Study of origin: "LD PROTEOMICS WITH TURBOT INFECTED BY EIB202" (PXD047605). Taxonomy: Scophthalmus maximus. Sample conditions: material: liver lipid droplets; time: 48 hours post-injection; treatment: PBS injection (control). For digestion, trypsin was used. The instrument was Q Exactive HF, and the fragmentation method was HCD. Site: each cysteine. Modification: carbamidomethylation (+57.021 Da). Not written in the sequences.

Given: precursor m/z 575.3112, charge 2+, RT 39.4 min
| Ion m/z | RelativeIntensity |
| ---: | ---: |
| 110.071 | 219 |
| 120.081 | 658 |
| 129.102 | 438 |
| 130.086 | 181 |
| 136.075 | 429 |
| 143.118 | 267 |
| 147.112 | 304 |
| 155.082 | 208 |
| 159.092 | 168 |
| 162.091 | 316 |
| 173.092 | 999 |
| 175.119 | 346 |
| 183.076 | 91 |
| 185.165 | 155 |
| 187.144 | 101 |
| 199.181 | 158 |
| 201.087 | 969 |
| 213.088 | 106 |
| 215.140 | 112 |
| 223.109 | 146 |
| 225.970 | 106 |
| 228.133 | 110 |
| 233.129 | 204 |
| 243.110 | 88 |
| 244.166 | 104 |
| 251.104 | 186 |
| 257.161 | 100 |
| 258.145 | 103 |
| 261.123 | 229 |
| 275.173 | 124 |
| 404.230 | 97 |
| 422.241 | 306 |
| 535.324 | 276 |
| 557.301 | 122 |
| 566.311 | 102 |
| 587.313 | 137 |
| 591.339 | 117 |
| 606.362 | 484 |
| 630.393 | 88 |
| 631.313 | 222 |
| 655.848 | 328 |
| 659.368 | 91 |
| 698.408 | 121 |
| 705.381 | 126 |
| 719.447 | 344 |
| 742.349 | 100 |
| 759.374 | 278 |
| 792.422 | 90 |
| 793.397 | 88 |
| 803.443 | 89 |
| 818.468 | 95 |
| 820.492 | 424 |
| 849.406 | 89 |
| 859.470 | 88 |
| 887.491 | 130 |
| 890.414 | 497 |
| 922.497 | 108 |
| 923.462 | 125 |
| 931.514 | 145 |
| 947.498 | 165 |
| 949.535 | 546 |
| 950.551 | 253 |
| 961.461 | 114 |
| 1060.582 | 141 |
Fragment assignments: 173.092 = a2+; 201.087 = b2+; 120.081 = imm(F); 949.535 = y8+; 606.362 = y5+; 129.102 = y1-H2O+; 820.492 = y7+; 719.447 = y6+; 422.241 = y3+; 147.112 = y1+; 535.324 = y4+; 130.086 = y1-NH3+; 931.514 = y8-H2O+; 275.173 = y2+; 215.140 = int. TL; 258.145 = y2-NH3+; 566.311 = precursor-H2O++; 187.144 = int. TL-CO; 257.161 = y2-H2O+; 404.230 = y3-H2O+; 183.076 = b2-H2O+
Leading candidate: AEETLALFQK
Confidence: near certain
Mods: none
Matched intensity: 48%
Neutral mass: 1148.608 Da
Order taken from the database: A1-E2